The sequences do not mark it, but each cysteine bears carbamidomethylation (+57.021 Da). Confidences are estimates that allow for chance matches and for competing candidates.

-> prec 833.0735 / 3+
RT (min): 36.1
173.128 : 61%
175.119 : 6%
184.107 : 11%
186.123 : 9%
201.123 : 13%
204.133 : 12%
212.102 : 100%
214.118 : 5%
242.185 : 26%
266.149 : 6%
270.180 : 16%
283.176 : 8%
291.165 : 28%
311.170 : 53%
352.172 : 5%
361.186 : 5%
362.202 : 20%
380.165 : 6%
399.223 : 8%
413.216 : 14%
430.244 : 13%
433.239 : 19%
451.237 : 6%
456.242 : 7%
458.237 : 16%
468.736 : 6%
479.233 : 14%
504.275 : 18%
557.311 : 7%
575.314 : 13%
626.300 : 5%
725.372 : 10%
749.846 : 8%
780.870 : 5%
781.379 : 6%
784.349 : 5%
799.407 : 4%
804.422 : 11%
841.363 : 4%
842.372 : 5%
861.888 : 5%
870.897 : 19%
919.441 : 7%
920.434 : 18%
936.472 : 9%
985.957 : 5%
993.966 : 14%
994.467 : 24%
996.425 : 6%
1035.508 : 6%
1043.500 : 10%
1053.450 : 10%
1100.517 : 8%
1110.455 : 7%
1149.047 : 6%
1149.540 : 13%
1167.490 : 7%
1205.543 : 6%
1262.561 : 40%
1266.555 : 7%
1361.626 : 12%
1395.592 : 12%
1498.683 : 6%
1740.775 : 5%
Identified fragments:
204.133 → y2+
291.165 → y3+
362.202 → y4+
433.239 → y5+
504.275 → y6+
575.314 → y7+
804.422 → y9+
919.441 → y10+
1205.543 → y13+
1262.561 → y14+
1361.626 → y15+
1498.683 → y16+
749.846 → y16++
1740.775 → y19+
870.897 → y19++
920.434 → y20++
993.966 → y21++
1043.500 → y22++
1100.517 → y23++
1149.047 → y24++
201.123 → b2+
186.123 → y2-H2O+
557.311 → y7-H2O+
861.888 → y19-H2O++
780.870 → b16-H2O++
781.379 → b16-NH3++
173.128 → a2+
270.180 → a3+
184.107 → internal PN-CO
212.102 → internal PN
214.118 → internal NV
311.170 → internal VPN
361.186 → internal NVF
380.165 → internal GGQH
458.237 → internal PNVF
994.467 → y21++ iso1
1149.540 → y24++ iso1
Candidate sequences:
1. TVPNVFVGGQHVGGNDDTQAAAASGK | 99%
Modified residues: none
Formula: C105H165N33O38
Monoisotopic mass: 2496.1993 Da
Error: -0.3 ppm
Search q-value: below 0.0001
From protein: Glutaredoxin (GLRXC1, B7FSF4)
Measured neutral mass: 2496.199 Da
Residues whose order the peaks leave open: T1-V2, G8-Q10, G14-D16, T18-Q19, G25-K26

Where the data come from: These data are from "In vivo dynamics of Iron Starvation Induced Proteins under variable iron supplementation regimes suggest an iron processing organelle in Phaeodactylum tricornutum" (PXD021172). Organism(s): Phaeodactylum tricornutum. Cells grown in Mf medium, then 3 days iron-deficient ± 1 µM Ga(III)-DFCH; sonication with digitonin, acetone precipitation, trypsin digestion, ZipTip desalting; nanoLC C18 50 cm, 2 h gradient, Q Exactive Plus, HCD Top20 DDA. The sample: material: cells. Proteolysis was carried out with trypsin. What were the spectra measured on? Q Exactive Plus.